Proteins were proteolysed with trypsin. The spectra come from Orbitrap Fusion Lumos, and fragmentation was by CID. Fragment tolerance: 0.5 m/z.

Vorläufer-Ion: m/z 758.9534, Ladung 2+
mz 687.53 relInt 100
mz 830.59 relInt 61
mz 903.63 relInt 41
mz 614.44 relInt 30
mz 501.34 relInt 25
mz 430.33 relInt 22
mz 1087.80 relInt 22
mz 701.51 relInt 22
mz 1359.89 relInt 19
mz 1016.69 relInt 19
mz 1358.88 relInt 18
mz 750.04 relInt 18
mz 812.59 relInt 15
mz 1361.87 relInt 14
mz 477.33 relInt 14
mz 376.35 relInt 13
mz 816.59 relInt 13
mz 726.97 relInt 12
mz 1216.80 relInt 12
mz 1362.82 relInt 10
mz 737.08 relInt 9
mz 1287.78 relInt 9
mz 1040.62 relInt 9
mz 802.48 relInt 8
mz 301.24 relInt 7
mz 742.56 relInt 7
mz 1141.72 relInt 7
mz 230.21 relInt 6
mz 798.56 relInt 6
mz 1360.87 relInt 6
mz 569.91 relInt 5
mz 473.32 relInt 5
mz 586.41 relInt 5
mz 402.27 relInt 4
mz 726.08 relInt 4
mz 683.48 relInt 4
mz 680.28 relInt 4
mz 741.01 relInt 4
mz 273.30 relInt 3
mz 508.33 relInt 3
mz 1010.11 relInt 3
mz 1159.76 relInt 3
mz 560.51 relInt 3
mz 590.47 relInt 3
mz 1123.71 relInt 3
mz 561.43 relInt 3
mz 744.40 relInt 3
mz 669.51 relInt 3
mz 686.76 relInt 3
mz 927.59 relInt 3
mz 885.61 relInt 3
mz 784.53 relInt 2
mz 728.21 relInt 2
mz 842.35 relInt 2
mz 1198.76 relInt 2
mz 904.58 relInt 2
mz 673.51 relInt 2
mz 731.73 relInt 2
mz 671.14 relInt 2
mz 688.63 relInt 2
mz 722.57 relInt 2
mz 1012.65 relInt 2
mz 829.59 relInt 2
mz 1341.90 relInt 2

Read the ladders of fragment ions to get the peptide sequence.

The precursor, m/z 758.9534 with charge state 2+, has neutral mass 1515.892 Da.

y ions read from the C-terminal end; the starting point is water plus a proton (19.018):
y1 376.35: +357.33 = K(+229.16)
y2 477.33: +100.98 = T
y3 590.47: +113.14 = L/I
y4 687.53: +97.06 = P
y5 816.59: +129.06 = E
y6 903.63: +87.04 = S
y7 1016.69: +113.06 = L/I
y8 1087.80: +71.11 = A
y9 1216.80: +129.00 = E
Subtract the last y ion from the whole peptide (MH+): 300.10 = A with the terminal +229.16

We read the b series from the N-terminus, starting from a proton (1.007):
b1 301.24: +300.23 = A with the terminal +229.16
b2 430.33: +129.09 = E
b3 501.34: +71.01 = A
b4 614.44: +113.10 = L/I
b5 701.51: +87.07 = S
b6 830.59: +129.08 = E
b7 927.59: +97.00 = P
b8 1040.62: +113.03 = L/I
b9 1141.72: +101.10 = T
MH+ less water exceeds the last b ion by 357.17, corresponding to K(+229.16)

The spectrum matches [TMT6plex]-AEALSEPLTK[TMT6plex], whose calculated mass is 1515.891 Da. The steps do not tell L from I, so the letters chosen there are not shown by the ladders.

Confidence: 0.99
Peak labels: 273.30 a1; 301.24 b1; 376.35 y1; 402.27 a2; 430.33 b2; 473.32 a3; 477.33 y2; 501.34 b3; 586.41 a4; 590.47 y3; 614.44 b4; 669.51 y4-H2O; 673.51 a5; 683.48 b5-H2O; 687.53 y4; 688.63 y4 13C; 701.51 b5; 750.04 p-H2O++; 798.56 y5-H2O; 802.48 a6; 812.59 b6-H2O; 816.59 y5; 830.59 b6; 885.61 y6-H2O; 903.63 y6; 904.58 y6 13C; 927.59 b7; 1016.69 y7; 1040.62 b8; 1087.80 y8; 1123.71 b9-H2O; 1141.72 b9; 1198.76 y9-H2O; 1216.80 y9